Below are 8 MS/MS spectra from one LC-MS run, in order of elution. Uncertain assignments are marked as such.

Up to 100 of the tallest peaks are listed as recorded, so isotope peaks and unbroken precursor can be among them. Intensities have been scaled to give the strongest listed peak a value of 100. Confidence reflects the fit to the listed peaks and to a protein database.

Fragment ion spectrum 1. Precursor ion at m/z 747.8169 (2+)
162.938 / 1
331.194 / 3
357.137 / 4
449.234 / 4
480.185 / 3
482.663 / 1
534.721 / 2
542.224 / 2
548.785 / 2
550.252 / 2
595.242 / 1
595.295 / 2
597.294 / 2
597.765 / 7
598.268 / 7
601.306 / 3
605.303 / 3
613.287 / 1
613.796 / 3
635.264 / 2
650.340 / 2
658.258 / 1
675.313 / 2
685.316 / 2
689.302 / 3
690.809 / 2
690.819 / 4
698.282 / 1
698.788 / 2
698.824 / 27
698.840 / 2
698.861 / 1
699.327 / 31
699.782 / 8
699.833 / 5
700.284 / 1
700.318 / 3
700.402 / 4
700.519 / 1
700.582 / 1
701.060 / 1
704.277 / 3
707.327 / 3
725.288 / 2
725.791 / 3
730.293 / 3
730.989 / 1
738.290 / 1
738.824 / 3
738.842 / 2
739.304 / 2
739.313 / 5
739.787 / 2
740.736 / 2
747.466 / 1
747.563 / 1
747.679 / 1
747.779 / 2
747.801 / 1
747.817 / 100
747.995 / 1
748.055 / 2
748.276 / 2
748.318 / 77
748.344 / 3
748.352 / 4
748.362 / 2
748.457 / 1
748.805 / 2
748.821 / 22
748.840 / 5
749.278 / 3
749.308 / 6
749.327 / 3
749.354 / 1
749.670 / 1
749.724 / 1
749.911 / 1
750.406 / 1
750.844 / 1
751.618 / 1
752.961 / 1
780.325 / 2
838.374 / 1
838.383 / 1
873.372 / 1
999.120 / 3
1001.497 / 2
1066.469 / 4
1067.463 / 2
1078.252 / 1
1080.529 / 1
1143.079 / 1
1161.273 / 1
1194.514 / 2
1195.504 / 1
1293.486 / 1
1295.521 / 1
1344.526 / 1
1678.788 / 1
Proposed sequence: GNEPGSDRSPS(ph)PSK (prob. 80%); GNEPGSDRS(ph)PSPSK (prob. 5%)
Peaks accounted for (first sequence): 331.194 y3, 480.185 y4-H2O, 542.224 b6, 595.242 y5, 597.765 y11++, 598.268 y11++ isotope, 613.287 y12-H3PO4++, 698.824 precursor-H3PO4++, 699.327 precursor-H3PO4++ isotope, 699.833 precursor-H3PO4++ 2nd isotope, 738.824 precursor-H2O++, 739.304 precursor-NH3++, 747.817 precursor++, 838.383 y7, 1066.469 b11-H3PO4, 1067.463 b11-H3PO4 isotope, 1194.514 y11

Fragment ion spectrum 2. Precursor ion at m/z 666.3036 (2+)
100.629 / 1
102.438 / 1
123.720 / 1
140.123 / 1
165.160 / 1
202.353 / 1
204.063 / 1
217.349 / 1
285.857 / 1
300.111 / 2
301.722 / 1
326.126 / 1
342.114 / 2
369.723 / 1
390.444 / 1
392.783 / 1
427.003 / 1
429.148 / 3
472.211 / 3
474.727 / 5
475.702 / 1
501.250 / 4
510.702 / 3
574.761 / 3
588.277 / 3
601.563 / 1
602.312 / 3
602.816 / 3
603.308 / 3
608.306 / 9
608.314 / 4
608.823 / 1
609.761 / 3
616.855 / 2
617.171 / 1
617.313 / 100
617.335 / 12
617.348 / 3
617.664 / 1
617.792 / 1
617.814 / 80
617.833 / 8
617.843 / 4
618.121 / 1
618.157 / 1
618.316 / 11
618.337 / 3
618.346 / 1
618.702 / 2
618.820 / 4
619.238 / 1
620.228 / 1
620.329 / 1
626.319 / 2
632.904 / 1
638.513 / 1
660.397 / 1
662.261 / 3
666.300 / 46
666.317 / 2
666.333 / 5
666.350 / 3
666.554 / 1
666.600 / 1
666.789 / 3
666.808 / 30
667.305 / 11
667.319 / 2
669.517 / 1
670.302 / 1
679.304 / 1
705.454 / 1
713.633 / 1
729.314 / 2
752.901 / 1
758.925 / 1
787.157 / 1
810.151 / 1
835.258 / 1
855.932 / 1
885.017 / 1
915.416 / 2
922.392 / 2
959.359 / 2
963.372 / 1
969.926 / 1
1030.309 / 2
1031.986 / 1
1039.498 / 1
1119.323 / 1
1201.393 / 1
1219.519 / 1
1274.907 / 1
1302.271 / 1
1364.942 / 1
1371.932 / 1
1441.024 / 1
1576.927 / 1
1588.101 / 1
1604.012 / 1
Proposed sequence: LTASTESGRSS(ph)R (prob. 40%); LTASTESGRS(ph)SR (prob. 40%); LTASTES(ph)GRSSR (prob. 5%)
Peaks accounted for (first sequence): 342.114 y2, 429.148 y3, 474.727 y9-H3PO4++, 603.308 b6, 609.761 y11++, 617.313 precursor-H3PO4++, 666.300 precursor++, 729.314 y6

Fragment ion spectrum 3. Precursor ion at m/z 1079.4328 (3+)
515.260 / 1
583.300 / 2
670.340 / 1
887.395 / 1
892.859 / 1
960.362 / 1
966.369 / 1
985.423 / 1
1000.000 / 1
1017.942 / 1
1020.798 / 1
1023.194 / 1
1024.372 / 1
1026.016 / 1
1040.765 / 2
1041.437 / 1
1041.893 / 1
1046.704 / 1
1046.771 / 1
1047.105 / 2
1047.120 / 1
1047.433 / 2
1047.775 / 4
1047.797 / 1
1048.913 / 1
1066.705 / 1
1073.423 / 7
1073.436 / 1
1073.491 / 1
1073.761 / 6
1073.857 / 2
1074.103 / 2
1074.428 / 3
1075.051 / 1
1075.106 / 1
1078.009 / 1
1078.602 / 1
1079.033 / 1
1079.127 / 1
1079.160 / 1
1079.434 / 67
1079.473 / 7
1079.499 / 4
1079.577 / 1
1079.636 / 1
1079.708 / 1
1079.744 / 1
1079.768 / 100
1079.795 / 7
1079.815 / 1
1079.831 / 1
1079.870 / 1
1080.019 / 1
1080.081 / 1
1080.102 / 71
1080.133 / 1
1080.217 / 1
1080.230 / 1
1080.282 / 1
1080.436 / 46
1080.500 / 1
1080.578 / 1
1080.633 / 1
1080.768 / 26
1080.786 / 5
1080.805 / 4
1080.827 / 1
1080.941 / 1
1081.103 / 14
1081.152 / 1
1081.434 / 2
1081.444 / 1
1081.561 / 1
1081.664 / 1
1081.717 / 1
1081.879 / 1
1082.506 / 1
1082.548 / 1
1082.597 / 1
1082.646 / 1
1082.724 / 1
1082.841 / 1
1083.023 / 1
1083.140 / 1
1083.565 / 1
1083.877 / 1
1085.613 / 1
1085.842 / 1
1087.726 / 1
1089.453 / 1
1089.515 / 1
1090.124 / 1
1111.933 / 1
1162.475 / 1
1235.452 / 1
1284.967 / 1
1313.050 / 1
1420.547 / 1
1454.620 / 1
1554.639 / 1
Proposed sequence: ELVGDTGSQEGDHEPSGS(ph)ETEEDTSSSPHR (prob. 15%); ELVGDTGSQEGDHEPS(ph)GSETEEDTSSSPHR (prob. 10%); ELVGDTGSQEGDHEPSGSETEEDTS(ph)SSPHR (prob. 10%); ELVGDTGSQEGDHEPSGSETEEDT(ph)SSSPHR (prob. 10%)
Peaks accounted for (first sequence): 583.300 y5, 670.340 y6, 887.395 b9, 1046.771 precursor-H3PO4+++, 1047.105 precursor-H3PO4+++ isotope, 1047.433 precursor-H3PO4+++ 2nd isotope, 1047.775 precursor-H3PO4+++ 3rd isotope, 1073.423 precursor-H2O+++, 1073.491 b11, 1073.761 precursor-H2O+++ isotope, 1074.103 precursor-H2O+++ 2nd isotope, 1074.428 precursor-H2O+++ 3rd isotope, 1313.050 y25-H3PO4++, 1454.620 b14

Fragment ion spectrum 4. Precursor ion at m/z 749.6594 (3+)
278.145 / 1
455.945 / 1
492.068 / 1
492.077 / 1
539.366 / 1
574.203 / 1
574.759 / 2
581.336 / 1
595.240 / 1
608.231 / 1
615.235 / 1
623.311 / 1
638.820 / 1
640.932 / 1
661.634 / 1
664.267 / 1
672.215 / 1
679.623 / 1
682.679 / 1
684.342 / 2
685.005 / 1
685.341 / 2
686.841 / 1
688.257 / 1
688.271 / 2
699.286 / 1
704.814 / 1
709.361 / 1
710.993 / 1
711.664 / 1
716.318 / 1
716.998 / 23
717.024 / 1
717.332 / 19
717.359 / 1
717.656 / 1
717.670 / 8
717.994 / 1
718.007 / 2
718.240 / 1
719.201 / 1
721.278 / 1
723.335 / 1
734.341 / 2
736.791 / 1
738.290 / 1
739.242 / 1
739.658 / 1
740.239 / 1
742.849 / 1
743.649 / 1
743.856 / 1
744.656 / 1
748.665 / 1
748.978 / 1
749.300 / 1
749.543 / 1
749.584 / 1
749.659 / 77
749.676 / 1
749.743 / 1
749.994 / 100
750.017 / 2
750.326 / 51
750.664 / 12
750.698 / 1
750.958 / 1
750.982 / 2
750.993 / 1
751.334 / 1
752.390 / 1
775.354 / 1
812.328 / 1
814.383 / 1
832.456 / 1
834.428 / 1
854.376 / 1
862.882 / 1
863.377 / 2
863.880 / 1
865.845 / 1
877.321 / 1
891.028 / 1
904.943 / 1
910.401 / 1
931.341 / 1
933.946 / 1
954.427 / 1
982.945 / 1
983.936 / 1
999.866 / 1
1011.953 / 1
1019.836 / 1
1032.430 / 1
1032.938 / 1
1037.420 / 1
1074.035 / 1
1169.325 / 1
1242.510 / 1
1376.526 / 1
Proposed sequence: GKGS(ph)LGS(ph)QGAKDEPEEELQK (prob. 90%)
Peaks accounted for: 574.759 b12-H3PO4++, 615.235 b12-NH3++, 686.841 y12++, 688.271 b13++, 716.998 precursor-H3PO4+++, 717.332 precursor-H3PO4+++ isotope, 717.670 precursor-H3PO4+++ 2nd isotope, 718.007 precursor-H3PO4+++ 3rd isotope, 736.791 b14++, 743.649 precursor-H2O+++, 749.659 precursor+++, 749.994 precursor+++ isotope, 750.326 precursor+++ 2nd isotope, 750.664 precursor+++ 3rd isotope, 854.376 y15-NH3++, 862.882 y15++, 865.845 b16++, 910.401 y16-H2O++

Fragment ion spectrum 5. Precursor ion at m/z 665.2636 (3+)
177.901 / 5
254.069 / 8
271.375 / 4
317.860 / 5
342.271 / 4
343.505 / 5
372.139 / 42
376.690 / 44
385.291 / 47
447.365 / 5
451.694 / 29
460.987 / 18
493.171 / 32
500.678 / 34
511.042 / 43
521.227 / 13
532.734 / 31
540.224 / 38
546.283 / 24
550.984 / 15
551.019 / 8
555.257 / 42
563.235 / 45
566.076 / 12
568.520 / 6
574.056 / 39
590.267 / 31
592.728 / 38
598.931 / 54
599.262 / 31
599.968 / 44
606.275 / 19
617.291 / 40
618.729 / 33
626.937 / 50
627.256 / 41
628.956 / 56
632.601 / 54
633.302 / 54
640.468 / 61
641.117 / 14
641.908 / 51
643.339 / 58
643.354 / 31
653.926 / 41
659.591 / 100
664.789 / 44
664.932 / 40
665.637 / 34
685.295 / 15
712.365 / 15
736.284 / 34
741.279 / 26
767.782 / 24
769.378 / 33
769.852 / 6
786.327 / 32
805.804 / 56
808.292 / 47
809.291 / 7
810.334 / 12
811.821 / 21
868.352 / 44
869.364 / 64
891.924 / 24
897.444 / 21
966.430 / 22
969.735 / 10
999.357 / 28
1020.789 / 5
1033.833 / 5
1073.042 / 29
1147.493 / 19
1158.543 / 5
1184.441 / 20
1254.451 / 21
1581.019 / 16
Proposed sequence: RSS(ph)LC(cam)GEEQGS(ph)PEELR (prob. 50%); RS(ph)SLC(cam)GEEQGS(ph)PEELR (prob. 35%)
Peaks accounted for (first sequence): 546.283 y4, 592.728 b10++, 627.256 y10++, 632.601 precursor-H3PO4+++, 643.339 y5, 659.591 precursor-NH3+++, 712.365 y6-H3PO4, 741.279 b6, 769.378 y7-H3PO4, 810.334 y6, 897.444 y8-H3PO4, 999.357 b8, 1184.441 b10

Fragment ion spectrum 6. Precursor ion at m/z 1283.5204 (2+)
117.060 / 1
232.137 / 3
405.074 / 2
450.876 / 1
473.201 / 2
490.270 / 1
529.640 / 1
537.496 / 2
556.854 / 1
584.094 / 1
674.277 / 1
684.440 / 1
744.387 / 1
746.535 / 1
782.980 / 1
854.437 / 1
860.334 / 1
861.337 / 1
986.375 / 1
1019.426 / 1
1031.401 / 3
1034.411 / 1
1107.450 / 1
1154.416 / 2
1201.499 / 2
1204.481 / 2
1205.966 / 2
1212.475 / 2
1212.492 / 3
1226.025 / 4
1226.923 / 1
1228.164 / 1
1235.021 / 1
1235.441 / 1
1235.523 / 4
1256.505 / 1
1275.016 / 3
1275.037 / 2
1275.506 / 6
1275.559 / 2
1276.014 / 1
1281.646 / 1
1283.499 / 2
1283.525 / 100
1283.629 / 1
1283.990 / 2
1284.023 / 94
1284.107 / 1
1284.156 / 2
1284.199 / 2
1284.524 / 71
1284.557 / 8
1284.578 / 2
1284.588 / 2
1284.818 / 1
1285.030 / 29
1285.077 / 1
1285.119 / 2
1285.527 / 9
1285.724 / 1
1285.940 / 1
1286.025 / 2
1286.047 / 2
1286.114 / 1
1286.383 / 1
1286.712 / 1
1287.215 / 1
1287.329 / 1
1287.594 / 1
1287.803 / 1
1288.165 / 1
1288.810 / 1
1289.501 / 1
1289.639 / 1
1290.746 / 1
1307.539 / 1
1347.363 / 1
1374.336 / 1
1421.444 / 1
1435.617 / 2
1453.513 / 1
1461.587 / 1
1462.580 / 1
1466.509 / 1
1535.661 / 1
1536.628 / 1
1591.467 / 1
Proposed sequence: AADSQNSGEGNTGAAESSFS(ph)QEVSR (prob. 40%); AADSQNSGEGNTGAAESSFSQEVS(ph)R (prob. 25%); AADSQNSGEGNTGAAESS(ph)FSQEVSR (prob. 20%)
Peaks accounted for (first sequence): 473.201 b5, 490.270 y4, 674.277 b7, 860.334 b9, 861.337 b9 isotope, 1019.426 y8, 1031.401 b11, 1212.475 y23++, 1235.523 y10, 1275.016 precursor-NH3++, 1283.525 precursor++, 1284.023 precursor++ isotope, 1289.501 y11-NH3, 1535.661 y14

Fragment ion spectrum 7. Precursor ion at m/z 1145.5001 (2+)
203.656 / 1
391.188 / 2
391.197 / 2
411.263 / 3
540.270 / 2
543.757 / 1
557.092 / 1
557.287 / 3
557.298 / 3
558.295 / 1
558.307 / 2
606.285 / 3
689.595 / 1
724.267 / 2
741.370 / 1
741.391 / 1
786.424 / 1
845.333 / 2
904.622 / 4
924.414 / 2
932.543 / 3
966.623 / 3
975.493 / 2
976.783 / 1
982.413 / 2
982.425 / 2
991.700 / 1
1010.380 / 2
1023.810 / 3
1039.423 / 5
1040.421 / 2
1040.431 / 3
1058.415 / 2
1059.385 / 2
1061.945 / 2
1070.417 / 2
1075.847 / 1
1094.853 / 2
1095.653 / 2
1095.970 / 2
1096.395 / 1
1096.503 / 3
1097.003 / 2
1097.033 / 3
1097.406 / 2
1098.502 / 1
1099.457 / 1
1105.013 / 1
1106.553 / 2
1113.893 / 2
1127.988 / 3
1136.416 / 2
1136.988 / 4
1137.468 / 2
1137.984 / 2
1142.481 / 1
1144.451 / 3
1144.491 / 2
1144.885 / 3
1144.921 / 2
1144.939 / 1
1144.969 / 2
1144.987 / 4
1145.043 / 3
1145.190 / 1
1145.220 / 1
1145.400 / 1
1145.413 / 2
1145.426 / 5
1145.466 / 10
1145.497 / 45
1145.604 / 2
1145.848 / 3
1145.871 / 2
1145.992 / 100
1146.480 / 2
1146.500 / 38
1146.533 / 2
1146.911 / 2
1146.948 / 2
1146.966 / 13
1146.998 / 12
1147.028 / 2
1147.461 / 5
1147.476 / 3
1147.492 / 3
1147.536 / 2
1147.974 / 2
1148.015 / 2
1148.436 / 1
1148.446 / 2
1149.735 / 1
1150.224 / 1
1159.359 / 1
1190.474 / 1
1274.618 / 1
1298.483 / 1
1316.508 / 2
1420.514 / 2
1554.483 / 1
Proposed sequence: VLSQEPSSFQES(ph)PSTNTESR (prob. 85%)
Peaks accounted for: 391.197 y3, 540.270 b5-NH3, 557.298 b5, 558.307 b5 isotope, 606.285 y5, 741.370 b7, 975.493 b9, 1039.423 y18++, 1058.415 y9, 1095.970 y19++, 1096.503 precursor-H3PO4++, 1097.003 precursor-H3PO4++ isotope, 1136.988 precursor-NH3++, 1145.497 precursor++, 1298.483 y11-NH3

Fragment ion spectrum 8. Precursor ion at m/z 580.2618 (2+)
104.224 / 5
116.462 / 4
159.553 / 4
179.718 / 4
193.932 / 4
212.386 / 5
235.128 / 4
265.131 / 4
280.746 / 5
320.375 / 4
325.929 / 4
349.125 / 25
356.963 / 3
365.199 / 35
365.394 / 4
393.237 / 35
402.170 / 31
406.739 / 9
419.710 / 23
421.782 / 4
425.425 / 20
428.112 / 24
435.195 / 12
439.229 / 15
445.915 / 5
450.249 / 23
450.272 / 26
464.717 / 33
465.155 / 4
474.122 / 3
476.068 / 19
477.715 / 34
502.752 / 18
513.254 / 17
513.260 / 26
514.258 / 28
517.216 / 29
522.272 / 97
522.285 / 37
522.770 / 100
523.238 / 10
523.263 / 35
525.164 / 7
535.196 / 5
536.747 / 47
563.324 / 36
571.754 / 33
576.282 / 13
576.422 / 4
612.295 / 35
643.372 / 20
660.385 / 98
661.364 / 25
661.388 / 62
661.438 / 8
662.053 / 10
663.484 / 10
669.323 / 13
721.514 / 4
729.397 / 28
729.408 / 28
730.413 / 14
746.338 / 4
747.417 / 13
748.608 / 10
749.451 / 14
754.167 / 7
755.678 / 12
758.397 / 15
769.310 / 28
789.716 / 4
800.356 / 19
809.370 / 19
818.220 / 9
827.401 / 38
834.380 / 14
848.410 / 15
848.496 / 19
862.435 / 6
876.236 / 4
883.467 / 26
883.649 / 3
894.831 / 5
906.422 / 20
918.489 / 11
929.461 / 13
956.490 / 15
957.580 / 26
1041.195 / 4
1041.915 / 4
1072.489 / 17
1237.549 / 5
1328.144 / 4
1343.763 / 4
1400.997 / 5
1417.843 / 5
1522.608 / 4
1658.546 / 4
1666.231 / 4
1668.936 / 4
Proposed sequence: SGST(ph)SPLGFAR (prob. 40%); SGS(ph)TSPLGFAR (prob. 30%); SGSTS(ph)PLGFAR (prob. 25%)
Peaks accounted for (first sequence): 450.249 y4, 464.717 y8++, 536.747 y10++, 571.754 precursor-NH3++, 612.295 b7-H3PO4, 660.385 y6, 661.388 y6 isotope, 669.323 b8-H3PO4, 729.408 y7-H2O, 730.413 y7-H2O isotope, 747.417 y7, 1072.489 y10

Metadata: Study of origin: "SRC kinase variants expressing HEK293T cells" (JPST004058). Organism of origin: Homo sapiens. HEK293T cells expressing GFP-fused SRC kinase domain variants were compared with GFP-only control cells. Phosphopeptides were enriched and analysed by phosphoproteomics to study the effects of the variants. Sample conditions: strain: HEK293T; material: cell lysate; extract: TiO2 phosphopeptide enrichment; genotype: GFP only (control). The peptides result from digestion with trypsin.